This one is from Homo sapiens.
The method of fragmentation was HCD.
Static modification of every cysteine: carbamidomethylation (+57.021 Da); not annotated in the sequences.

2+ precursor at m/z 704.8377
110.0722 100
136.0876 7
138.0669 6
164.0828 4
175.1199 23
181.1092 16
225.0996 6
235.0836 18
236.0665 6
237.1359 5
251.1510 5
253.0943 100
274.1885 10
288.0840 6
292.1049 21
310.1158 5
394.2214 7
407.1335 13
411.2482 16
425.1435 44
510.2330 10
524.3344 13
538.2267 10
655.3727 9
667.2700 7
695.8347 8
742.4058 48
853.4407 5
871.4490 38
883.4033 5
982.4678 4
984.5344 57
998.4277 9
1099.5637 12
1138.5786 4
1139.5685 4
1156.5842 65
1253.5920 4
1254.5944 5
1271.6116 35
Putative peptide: HDGDIESMLHVR - near certain, 99%
Mods: none
Chemical formula: C58H93N19O20S
Calculated mass: 1407.6565 Da
Backbone bonds with an ion: 11 of 11
Protein's organism: Homo sapiens
Measured neutral mass: 1407.661 Da
Stretches of unproven order: none
Peak assignments:
y1 175.1199
y2 274.1885
y3 411.2482
y4 524.3344
y5 655.3727
y6 742.4058
y7 871.4490
y8 984.5344
y9 1099.5637
y10 1156.5842
y11 1271.6116
b2 253.0943
b3 310.1158
b4 425.1435
b5 538.2267
b6 667.2700
b9 998.4277
y3-NH3 394.2214
y7-H2O 853.4407
y10-H2O 1138.5786
y11-H2O 1253.5920
y11-NH3 1254.5944
b2-H2O 235.0836
b3-H2O 292.1049
b4-H2O 407.1335
a2 225.0996
a5 510.2330
precursor-H2O 2+ 695.8347
int. HV 237.1359
int. LH 251.1510
int. DGD 288.0840
immonium H 110.0722